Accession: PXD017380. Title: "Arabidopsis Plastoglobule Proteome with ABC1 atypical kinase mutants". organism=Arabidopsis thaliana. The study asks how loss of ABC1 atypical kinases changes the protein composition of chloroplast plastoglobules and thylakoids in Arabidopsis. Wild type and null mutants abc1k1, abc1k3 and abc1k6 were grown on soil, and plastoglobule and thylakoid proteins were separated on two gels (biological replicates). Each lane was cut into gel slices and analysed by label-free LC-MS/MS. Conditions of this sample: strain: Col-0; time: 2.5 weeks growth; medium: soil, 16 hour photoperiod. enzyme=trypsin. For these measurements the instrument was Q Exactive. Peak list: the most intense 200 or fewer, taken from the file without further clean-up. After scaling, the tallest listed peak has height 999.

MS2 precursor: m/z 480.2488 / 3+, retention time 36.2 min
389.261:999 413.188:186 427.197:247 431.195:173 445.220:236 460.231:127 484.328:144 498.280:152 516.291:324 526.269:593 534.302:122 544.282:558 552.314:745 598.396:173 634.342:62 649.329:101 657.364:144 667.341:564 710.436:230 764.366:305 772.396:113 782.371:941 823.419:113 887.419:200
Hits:
1. LPM[Oxidation]SVIDDYTIR - strong, 90%
Calculated monoisotopic mass: 1437.7174 Da | Mass error: +5.0 ppm | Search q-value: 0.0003 | Protein match: NAD(P)H-quinone oxidoreductase subunit I, chloroplastic (ndhI, P56755) | Precursor neutral mass: 1437.725 Da | Order not shown by the fragments: L1-V5, Y9-R12
Matched peaks:
mz,ion
782.371,y6
552.314,y4
526.269,b5-18
667.341,y5
544.282,b5
764.366,y6-18
427.197,b4-18
887.419,b8
431.195,internal-PM[Oxidation]SV
657.364,b6
534.302,y4-18
823.419,b8-64
772.396,b7
649.329,y5-18